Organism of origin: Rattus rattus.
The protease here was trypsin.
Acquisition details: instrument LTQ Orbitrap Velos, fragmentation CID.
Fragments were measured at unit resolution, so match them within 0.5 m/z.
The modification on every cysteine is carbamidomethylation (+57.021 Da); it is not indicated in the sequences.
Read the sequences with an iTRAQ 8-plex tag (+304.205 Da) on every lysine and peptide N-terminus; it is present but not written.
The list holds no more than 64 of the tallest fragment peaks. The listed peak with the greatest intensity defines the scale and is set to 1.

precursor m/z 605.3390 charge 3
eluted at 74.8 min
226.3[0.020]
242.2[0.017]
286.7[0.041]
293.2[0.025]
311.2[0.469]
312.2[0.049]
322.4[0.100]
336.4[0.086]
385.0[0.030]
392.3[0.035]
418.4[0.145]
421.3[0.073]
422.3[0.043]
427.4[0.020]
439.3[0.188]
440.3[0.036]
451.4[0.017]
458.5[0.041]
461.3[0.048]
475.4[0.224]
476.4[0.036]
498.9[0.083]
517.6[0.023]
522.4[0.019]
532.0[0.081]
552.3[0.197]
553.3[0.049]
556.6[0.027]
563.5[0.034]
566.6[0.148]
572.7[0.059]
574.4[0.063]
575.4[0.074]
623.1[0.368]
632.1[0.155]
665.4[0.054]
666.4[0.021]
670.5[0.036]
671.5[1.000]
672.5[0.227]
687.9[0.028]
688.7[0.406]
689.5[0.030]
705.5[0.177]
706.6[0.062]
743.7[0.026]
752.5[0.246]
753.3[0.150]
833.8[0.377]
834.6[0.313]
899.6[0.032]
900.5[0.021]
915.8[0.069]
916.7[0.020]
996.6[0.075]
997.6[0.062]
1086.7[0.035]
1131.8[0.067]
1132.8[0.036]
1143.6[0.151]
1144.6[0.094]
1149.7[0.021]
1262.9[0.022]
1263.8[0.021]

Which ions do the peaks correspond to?
293.2 (y(2)-H2O); 311.2 (y(2)); 336.4 (b(4)++); 418.4 (b(1)); 421.3 (y(3)-H2O); 439.3 (y(3)); 440.3 (y(3) isotope); 458.5 (b(6)++); 475.4 (b(2)); 476.4 (b(2) isotope); 532.0 (b(7)++); 552.3 (y(4)); 553.3 (y(4) isotope); 566.6 (b(8)-H2O++); 575.4 (b(8)++); 623.1 (b(9)-H2O++); 632.1 (b(9)++); 665.4 (y(5)); 666.4 (y(5) isotope); 671.5 (b(4)); 672.5 (b(4) isotope); 688.7 (b(10)++); 743.7 (b(11)-H2O++); 752.5 (y(6)); 753.3 (y(6) isotope); 833.8 (b(12)++); 899.6 (y(7)); 900.5 (y(7) isotope); 915.8 (b(6)); 916.7 (b(6) isotope); 1131.8 (b(8)-H2O); 1132.8 (b(8)-H2O isotope); 1143.6 (y(9)); 1144.6 (y(9) isotope); 1149.7 (b(8)); 1262.9 (b(9)); 1263.8 (b(9) isotope)

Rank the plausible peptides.
LGPVPFFSLLQYE (0.99)

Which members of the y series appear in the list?
y2, y3, y4, y5, y6, y7 and y9.

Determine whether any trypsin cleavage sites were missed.
No missed sites.